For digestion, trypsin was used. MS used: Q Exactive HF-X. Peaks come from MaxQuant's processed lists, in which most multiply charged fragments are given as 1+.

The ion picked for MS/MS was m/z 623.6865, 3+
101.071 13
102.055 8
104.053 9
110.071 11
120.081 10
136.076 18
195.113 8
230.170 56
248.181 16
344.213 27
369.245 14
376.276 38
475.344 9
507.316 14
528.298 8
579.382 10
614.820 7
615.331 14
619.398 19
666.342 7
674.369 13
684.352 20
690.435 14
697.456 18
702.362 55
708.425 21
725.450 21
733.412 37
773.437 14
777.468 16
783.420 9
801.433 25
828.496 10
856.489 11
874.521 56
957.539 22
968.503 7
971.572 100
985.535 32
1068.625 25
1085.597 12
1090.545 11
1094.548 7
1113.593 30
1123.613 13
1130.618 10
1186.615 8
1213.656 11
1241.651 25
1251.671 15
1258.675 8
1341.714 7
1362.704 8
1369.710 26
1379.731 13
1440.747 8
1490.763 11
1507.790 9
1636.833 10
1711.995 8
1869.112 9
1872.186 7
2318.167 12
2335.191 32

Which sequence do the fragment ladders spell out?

The precursor sits at m/z 623.6865 with charge 3+, so the neutral mass is 1868.038 Da.

In the y series, reading runs from the C-terminus and begins at water plus a proton (19.018):
y1 376.276: +357.258 = K(+229.16)
y2 475.344: +99.068 = V
y4 619.398: +144.054 = a gap, perhaps G + S
y5 690.435: +71.037 = A
y6 777.468: +87.033 = S
y7 874.521: +97.053 = P
y8 971.572: +97.051 = P
y9 1068.625: +97.053 = P
Last y -> MH+ (whole peptide): 800.42 = an unread stretch

b-ion series, N-terminus onward, starting at 1.007 (a proton):
b1 344.213: +343.206 = N with the terminal +229.16
b3 528.298: +184.085 = a gap, perhaps P + S
b4 615.331: +87.033 = S
b5 702.362: +87.031 = S
b6 801.433: +99.071 = V

Result: [+229.1629]-N<184.085>SSVPPPSA<144.054>VK[+229.1629], incomplete where a mass is shown.

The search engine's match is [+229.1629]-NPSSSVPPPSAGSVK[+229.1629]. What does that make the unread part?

- PS: calculated 184.085, observed 184.085
- GS: calculated 144.053, observed 144.054
Whole peptide: calculated 1868.041 Da, measured 1868.038.

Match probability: 99%
Fragment ions:
ion	m/z
y8+	971.572
whole tag	230.170
y7+	874.521
b5+	702.362
y1+	376.276
b1+	344.213
y9+	1068.625
b6+	801.433
b5-H2O+	684.352
y4+	619.398
y6+	777.468
b4+	615.331
y5+	690.435
a6+	773.437
a5+	674.369
b6-H2O+	783.420
y2+	475.344
b3+	528.298